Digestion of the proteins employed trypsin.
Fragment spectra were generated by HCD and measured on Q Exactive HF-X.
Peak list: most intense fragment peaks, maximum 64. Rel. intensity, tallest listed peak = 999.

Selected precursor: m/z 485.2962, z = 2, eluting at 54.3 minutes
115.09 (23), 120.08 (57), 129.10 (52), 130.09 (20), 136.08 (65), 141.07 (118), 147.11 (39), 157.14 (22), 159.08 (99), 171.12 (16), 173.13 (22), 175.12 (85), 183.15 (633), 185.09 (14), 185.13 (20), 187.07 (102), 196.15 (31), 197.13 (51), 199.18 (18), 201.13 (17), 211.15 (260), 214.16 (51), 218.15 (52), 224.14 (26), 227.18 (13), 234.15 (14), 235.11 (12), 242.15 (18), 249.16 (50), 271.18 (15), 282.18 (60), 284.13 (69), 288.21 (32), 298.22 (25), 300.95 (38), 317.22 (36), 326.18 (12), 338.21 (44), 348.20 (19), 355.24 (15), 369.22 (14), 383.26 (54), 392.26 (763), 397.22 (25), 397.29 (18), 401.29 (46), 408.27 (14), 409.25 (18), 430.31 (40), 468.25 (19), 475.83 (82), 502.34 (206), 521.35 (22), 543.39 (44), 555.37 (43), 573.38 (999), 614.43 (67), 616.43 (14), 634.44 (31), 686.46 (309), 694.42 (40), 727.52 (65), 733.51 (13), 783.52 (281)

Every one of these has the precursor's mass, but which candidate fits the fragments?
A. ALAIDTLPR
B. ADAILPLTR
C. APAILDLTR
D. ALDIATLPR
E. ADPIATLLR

E, sequence ADPIATLLR.

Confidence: confident
Fragment assignments:
157.14,int IA-CO
159.08,a2
175.12,y1
183.15,int PI-CO
185.13,int IA
187.07,b2
199.18,int LL-CO
211.15,int PI
227.18,int LL
271.18,y2-NH3
282.18,int PIA
284.13,b3
288.21,y2
326.18,int DPI
369.22,a4
383.26,y7-H2O++
392.26,y7++
397.22,b4
401.29,y3
468.25,b5
502.34,y4
555.37,y5-H2O
573.38,y5
686.46,y6
783.52,y7
Further peaks fit a co-eluting peptide: QLLAIIVAK/2 at m/z 484.84, with y1 147.11, y2 218.15, b2 242.15, y3 317.22, b3 355.24, y4 430.31, y5 543.39, y6 614.43, y7 727.52